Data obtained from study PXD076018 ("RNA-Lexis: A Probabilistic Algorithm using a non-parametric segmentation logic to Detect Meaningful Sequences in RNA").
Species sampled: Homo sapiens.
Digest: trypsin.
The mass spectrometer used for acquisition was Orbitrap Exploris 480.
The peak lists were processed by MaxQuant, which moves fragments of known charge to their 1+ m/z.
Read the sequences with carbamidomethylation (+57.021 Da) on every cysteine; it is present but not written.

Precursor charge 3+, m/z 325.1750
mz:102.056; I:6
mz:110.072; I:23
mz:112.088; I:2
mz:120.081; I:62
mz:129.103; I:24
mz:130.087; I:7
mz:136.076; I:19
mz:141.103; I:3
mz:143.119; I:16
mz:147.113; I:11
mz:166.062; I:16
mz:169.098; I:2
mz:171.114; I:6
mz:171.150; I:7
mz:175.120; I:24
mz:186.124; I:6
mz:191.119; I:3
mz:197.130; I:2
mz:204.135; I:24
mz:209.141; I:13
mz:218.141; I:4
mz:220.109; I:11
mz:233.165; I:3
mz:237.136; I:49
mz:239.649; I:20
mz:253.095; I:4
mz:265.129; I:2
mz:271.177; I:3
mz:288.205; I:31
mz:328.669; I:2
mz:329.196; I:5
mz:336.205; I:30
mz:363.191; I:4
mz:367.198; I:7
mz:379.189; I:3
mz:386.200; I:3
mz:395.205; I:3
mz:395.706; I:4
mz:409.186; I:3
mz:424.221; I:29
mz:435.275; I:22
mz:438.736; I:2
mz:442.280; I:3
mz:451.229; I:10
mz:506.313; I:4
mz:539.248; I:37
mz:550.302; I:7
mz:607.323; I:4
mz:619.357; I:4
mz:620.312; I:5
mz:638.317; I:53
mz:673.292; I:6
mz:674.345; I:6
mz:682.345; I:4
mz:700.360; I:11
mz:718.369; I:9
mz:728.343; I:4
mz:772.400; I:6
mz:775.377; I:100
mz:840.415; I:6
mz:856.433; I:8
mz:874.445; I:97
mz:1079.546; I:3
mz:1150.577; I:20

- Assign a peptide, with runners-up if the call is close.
  VVHVN[+0.9840]GYGK
Reliability: almost certain, 99%

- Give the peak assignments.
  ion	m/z
y1	147.113
y2	204.135
y3	367.198
y4	424.221
y5	539.248
y6	638.317
y7	775.377
y8	874.445
b3	336.205
b4	435.275
b4^2	218.141
b5	550.302
b6	607.323
y1-H2O	129.103
y1-NH3	130.087
y2-H2O	186.124
a2	171.150
int VH-CO	209.141
int VH	237.136
int HVN[+0.9840]G	409.186
int VHVN[+0.9840]	451.229
immonium H	110.072
immonium Y	136.076

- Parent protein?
  Dihydrolipoyl dehydrogenase, mitochondrial (DLD, P09622), residues 147 to 155.

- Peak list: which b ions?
  b3, b4, b5 and b6.

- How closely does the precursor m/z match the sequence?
  That is an error of +0.3 ppm, since the calculated m/z is 325.1749.

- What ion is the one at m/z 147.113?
  Ion y1 is the peak at m/z 147.113: the last residue (K), charge 1+.